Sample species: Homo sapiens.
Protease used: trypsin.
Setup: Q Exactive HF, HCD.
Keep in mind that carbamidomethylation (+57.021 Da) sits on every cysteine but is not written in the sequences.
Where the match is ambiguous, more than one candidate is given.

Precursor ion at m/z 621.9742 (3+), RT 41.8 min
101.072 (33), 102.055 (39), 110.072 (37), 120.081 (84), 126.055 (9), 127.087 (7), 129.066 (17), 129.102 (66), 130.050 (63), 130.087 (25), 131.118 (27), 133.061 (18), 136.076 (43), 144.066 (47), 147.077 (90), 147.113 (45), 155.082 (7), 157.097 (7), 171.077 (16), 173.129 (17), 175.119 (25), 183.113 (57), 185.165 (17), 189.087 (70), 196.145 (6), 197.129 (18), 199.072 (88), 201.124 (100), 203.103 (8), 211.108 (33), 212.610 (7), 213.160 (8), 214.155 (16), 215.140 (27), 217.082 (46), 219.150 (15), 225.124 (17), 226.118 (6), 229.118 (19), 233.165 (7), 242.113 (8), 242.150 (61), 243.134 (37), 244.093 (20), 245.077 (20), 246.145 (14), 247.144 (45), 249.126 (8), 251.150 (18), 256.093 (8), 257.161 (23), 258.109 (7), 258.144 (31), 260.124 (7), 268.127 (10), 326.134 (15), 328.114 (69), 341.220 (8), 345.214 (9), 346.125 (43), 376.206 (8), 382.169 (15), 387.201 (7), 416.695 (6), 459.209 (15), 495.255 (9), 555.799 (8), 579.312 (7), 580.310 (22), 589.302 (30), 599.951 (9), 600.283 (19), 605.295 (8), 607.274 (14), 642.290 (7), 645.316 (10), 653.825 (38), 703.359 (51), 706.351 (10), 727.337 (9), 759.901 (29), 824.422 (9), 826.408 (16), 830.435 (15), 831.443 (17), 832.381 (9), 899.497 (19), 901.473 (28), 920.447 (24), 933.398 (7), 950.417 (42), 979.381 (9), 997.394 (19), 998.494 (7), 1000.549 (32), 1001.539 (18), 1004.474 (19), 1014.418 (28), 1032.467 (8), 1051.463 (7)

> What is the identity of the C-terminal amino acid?
The residue is lysine (K).

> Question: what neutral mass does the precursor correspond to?
The m/z less the proton mass (1.00728), all multiplied by 3, is 1862.901 Da.

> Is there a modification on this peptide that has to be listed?
No modification to report.

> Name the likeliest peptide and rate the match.
DTELVETRPAGDGTFQK [confident]

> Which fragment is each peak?
b2-H2O = 199.07 | imm(F) = 120.08 | a2 = 189.09 | b3-H2O = 328.11 | y1-H2O = 129.10 | y13++ = 703.36 | b2 = 217.08 | y1 = 147.11 | b3 = 346.13 | imm(E) = 102.06 | y12++ = 653.83 | imm(Q) = 101.07 | y2-NH3 = 258.14 | y11++ = 589.30 | y14++ = 759.90 | y1-NH3 = 130.09 | y9 = 920.45 | y2-H2O = 257.16 | y5 = 580.31 | internal AGD = 244.09 | b4 = 459.21 | y12-NH3++ = 645.32 | y15++ = 824.42 | internal ETR = 387.20 | internal PAG = 226.12

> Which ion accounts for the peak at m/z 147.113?
At m/z 147.113: y1, corresponding to the last residue (K), charge 1+.

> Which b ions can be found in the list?
b2, b3 and b4.

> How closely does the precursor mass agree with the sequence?
-0.1 ppm, based on a calculated m/z of 621.9743.

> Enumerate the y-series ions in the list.
y1, y5, y9, y11, y12, y13, y14 and y15.